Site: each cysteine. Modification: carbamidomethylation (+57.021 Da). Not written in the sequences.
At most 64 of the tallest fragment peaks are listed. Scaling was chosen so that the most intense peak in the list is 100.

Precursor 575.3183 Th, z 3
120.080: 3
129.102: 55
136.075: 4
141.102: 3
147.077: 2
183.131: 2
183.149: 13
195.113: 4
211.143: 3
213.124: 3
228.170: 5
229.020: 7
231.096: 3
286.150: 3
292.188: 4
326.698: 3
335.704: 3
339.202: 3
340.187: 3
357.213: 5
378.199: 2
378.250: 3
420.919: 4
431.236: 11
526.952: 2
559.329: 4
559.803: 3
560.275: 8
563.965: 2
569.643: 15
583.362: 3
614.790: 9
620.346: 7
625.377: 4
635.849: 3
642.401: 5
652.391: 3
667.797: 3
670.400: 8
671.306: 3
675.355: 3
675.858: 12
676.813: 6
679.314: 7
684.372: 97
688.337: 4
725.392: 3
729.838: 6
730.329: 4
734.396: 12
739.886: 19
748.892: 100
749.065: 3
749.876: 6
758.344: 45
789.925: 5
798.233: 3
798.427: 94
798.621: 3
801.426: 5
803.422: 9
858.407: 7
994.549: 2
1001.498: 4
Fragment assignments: 147.077: y1; 431.236: y4; 560.275: y5; 688.337: y6; 801.426: y7; 1001.498: y9; 635.849: y11²⁺; 684.372: y12²⁺; 748.892: y13²⁺; 798.427: y14²⁺; 228.170: b2; 357.213: b3; 286.150: y2-NH3; 671.306: y6-NH3; 675.858: y12-NH3²⁺; 739.886: y13-H2O²⁺; 211.143: b2-NH3; 339.202: b3-H2O; 340.187: b3-NH3; 569.643: precursor-NH3³⁺
Potential peptides:
1) KVEPLRAELQEGARQ (high, 99%)
Chemical formula: C73H126N24O24
Bonds covered: 10 of 14
Protein: Apolipoprotein A-I (APOA1, P02647)
Position in protein: 142-156
Species: Homo sapiens
Observed mass: 1722.933 Da
Residues the ladder does not order: L5-R6, A7-E8, G12-R14

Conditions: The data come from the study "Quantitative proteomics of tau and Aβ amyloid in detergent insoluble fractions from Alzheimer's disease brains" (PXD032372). Sample origin: Homo sapiens. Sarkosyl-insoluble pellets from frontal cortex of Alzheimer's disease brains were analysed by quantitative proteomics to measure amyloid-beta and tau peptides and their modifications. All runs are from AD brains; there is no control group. Conditions of this sample: material: frontal cortex; clinical group: Alzheimer's disease. Peptides were produced with Lys-N as the protease. Recorded with HCD fragmentation (instrument: Orbitrap Eclipse).